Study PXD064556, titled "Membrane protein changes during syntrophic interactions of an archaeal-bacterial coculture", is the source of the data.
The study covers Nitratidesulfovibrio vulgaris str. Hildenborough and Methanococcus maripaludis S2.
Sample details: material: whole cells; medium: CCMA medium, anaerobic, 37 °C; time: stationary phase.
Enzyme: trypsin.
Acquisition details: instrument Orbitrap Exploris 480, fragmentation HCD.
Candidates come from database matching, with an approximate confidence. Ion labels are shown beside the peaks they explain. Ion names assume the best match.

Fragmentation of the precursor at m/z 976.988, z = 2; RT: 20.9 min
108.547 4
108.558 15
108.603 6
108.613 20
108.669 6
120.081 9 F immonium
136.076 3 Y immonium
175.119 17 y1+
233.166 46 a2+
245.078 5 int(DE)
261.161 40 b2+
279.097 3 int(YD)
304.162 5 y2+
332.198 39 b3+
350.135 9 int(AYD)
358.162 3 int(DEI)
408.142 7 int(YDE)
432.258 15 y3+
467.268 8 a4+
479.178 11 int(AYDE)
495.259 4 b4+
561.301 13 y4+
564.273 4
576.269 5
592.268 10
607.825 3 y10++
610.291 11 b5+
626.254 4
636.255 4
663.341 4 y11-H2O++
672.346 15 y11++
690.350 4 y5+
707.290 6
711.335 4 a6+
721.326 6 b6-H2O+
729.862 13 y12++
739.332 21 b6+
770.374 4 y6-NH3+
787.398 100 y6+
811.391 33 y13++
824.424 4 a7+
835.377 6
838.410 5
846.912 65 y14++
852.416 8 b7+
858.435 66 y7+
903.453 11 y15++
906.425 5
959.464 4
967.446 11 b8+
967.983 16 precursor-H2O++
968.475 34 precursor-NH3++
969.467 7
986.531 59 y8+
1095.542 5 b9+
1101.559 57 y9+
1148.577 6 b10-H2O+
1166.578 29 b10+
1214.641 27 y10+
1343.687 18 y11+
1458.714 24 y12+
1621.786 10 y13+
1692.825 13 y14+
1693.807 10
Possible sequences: {"FIAYDEIDKAPEEKER": 0.99}
Elemental formula: C87H133N21O30
Organism: Nitratidesulfovibrio vulgaris
Observed mass: 1951.961 Da